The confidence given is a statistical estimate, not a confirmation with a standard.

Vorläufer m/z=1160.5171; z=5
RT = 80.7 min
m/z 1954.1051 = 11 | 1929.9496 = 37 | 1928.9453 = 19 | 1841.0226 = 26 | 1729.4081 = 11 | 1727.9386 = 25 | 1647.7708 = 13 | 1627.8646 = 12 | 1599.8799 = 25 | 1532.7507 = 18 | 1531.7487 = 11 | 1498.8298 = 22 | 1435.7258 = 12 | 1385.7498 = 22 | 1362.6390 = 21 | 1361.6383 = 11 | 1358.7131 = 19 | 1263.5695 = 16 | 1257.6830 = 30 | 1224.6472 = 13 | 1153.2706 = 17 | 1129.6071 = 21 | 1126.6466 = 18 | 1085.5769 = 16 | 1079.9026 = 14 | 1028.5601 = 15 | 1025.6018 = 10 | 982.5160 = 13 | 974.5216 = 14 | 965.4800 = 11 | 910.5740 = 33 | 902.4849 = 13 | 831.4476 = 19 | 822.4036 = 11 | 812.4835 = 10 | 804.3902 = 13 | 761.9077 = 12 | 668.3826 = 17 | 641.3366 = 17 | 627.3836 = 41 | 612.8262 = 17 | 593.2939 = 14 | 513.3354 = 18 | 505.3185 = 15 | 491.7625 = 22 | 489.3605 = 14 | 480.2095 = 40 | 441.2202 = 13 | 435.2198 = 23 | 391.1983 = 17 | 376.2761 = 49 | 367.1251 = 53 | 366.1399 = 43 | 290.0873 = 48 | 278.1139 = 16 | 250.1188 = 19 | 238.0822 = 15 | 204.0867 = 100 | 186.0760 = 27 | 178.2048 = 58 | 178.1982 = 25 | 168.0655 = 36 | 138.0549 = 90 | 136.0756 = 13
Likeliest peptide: [+229.1629]-GDTHTQILEGLQFN[+2543.8526]LTQTSEADIHK[+229.1629]
Probability correct: 90%
Molecular formula: C231[13C]8H383N43[15N]2O119
Theoretical neutral mass: 5797.5511 Da
Precursor error: -0.3 ppm
Share of listed intensity explained: 43%
Bonds covered: 11 of 24
Neutral mass: 5797.549 Da
Stretches of unproven order: G1-Q6, L8-E9, L11-Q12, F13-L15, T16-Q17, S19-E20, A21-I23
Explained peaks: 376.28 = y1 | 513.34 = y2 | 812.48 = y5 | 1028.56 = y7 | 1129.61 = y8 | 1358.71 = y10 | 435.22 = b6++ | 982.52 = b7 | 491.76 = b7++ | 1224.65 = b9 | 612.83 = b9++ | 641.34 = b10++ | 761.91 = b12++ | 138.05 = HexNAc fragment oxonium | 168.07 = HexNAc-2H2O oxonium | 186.08 = HexNAc-H2O oxonium | 204.09 = HexNAc oxonium | 290.09 = NeuGc-H2O oxonium | 366.14 = HexHexNAc oxonium | 1085.58 = Y0+++ | 1153.27 = Y1+++ | 1627.86 = Y0++ | 1729.41 = Y1++

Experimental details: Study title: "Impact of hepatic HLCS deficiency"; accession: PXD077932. The sample originates from Mus musculus. Conditions of this sample: run type: fraction series; material: liver; genotype: Hlcs floxed; time: 24 h fasted; tmt mix: eGFP-injected control and iCre-injected Hlcs liver knockout; fraction: 13. Cleavage enzyme: trypsin. Tandem mass spectra were obtained on Orbitrap Fusion Lumos by means of HCD fragmentation.